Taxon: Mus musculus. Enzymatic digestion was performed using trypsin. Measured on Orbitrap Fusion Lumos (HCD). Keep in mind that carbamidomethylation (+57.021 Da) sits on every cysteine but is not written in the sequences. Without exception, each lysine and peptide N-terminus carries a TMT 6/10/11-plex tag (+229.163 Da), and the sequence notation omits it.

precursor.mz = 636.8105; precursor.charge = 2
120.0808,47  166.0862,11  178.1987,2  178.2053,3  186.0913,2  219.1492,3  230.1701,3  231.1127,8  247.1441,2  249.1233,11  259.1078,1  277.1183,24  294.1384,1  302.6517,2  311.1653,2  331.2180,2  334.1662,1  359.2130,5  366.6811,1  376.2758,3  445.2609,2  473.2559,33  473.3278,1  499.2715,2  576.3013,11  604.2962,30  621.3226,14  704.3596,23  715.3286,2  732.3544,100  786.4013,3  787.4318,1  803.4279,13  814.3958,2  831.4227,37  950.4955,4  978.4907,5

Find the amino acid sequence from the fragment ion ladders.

In neutral form, the 2+ precursor at m/z 636.8105 has a mass of 1271.606 Da.

Beginning at a proton (1.007), read the b ions from the N-terminus:
b1 359.2130: +358.2057 = E with the terminal +229.16
b2 473.2559: +114.0429 = N
b3 604.2962: +131.0403 = M
b4 732.3544: +128.0582 = Q
b5 831.4227: +99.0683 = V
b6 978.4907: +147.0680 = F
The whole peptide (MH+ - H2O) lies 276.11 above the last b ion, matching maybe E + F; order not shown

These singly charged ions give only part of the sequence: ENMQVF[gap 276.11].

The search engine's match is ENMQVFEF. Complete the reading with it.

EF accounts for the 276.11 gap (calc. 276.111).
Peptide mass: 1271.606 Da (calculated).

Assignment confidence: 99%
Fragment matches: 166.0862 y1 | 359.2130 b1 | 473.2559 b2 | 604.2962 b3 | 732.3544 b4 | 831.4227 b5 | 978.4907 b6 | 277.1183 y2-H2O | 715.3286 b4-NH3 | 814.3958 b5-NH3 | 331.2180 a1 | 445.2609 a2 | 576.3013 a3 | 704.3596 a4 | 803.4279 a5 | 950.4955 a6 | 219.1492 int VF-CO | 247.1441 int VF | 120.0808 imm. F | 230.1701 intact tag